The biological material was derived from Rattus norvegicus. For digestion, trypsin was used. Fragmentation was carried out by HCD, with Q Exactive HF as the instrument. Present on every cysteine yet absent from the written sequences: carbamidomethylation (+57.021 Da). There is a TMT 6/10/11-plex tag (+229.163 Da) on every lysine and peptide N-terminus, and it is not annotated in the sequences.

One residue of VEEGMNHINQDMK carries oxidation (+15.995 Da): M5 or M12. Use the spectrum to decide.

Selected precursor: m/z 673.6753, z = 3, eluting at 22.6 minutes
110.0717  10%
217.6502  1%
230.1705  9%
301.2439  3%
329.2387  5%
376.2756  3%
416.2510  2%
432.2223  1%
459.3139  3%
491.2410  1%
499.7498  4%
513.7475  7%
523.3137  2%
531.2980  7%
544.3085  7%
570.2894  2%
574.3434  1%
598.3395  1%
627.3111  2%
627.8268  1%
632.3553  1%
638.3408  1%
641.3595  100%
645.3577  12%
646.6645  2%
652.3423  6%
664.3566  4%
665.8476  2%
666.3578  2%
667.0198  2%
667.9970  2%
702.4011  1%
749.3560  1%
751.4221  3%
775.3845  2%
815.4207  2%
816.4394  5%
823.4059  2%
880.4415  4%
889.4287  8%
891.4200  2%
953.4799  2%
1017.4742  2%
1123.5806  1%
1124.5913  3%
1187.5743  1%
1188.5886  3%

The modification must be on M12, not on M5, to fit b7^2+ at 513.7475, y5 at 880.4415 and b6 at 889.4287. M12 bears the modification, and the peptide is VEEGMNHINQDM(ox)K.

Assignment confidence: 0.99
Fragment annotation: {"376.2756": "y1", "523.3137": "y2", "638.3408": "y3", "880.4415": "y5", "329.2387": "b1", "775.3845": "b5", "889.4287": "b6", "513.7475": "b7^2+", "570.2894": "b8^2+", "627.3111": "b9^2+", "459.3139": "y2-CH4SO", "574.3434": "y3-CH4SO", "702.4011": "y4-CH4SO", "816.4394": "y5-CH4SO", "301.2439": "a1", "652.3423": "prec-CH4SO^3+", "667.9970": "prec-NH3^3+", "110.0717": "immonium H", "230.1705": "cleaved tag"}
Likely co-fragmented peptide: VSDYEM(ox)K (2+), giving b3 531.2980, y4 815.4207, b5 823.4059, y6 1017.4742